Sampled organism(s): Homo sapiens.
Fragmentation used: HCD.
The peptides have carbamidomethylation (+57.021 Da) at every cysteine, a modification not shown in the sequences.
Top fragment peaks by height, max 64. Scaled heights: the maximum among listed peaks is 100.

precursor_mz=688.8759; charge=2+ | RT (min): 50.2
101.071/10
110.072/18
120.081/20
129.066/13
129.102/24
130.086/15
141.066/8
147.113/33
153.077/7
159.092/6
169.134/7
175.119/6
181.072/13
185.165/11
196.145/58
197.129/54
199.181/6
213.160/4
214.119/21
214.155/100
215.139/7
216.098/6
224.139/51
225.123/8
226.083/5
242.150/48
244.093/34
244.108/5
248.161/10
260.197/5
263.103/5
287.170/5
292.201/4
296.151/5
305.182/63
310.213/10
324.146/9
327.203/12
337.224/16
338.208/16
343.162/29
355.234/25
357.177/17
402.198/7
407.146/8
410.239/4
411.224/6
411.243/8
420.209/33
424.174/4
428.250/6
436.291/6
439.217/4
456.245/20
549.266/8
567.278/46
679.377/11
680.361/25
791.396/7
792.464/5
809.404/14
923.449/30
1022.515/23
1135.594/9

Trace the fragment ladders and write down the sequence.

A neutral mass of 1375.737 Da follows from the precursor at m/z 688.8759 with charge 2+.

The y series is read from the C-terminus and starts from water plus a proton (19.018):
y1 147.113: +128.095 = K
y2 248.161: +101.048 = T
y3 305.182: +57.021 = G
y4 420.209: +115.027 = possibly D
y5 567.278: +147.069 = F
y6 680.361: +113.083 = L/I
y7 809.404: +129.043 = E
y8 923.449: +114.045 = N
y9 1022.515: +99.066 = V
y10 1135.594: +113.079 = L/I
End of the y ladder to MH+: 241.15 = tentatively L/I + Q, order unknown

b series read N-terminus first; origin at a proton (1.007):
b2 242.150: +241.143 = tentatively L/I + Q, order unknown
b3 355.234: +113.084 = L/I

The steps fix [241.143 Da]LVNELF[115.027 Da]GTK, where a mass stands for residues that they leave open. I and L are not distinguished.

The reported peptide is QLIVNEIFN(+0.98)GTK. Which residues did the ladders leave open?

- QL: calculated 241.143, observed 241.143
- N(+0.98): calculated 115.027, observed 115.027
Calculated mass 1375.735 Da; observed 1375.737 Da.

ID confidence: confident
Explained peaks:
mz,ion
147.113,y1
248.161,y2
305.182,y3
420.209,y4
567.278,y5
680.361,y6
809.404,y7
923.449,y8
1022.515,y9
1135.594,y10
242.150,b2
355.234,b3
129.102,y1-H2O
130.086,y1-NH3
287.170,y3-H2O
402.198,y4-H2O
549.266,y5-H2O
791.396,y7-H2O
224.139,b2-H2O
225.123,b2-NH3
337.224,b3-H2O
338.208,b3-NH3
436.291,b4-H2O
679.377,b6-H2O
792.464,b7-H2O
101.071,a1
214.155,a2
185.165,int(IV-CO)
213.160,int(IV)
214.119,int(VN)
216.098,int(NE-CO)
226.083,int(NE-H2O)
244.093,int(NE)
263.103,int(FN(+0.98))
327.203,int(IVN)
343.162,int(VNE)
357.177,int(NEI)
456.245,int(IVNE)
120.081,imm F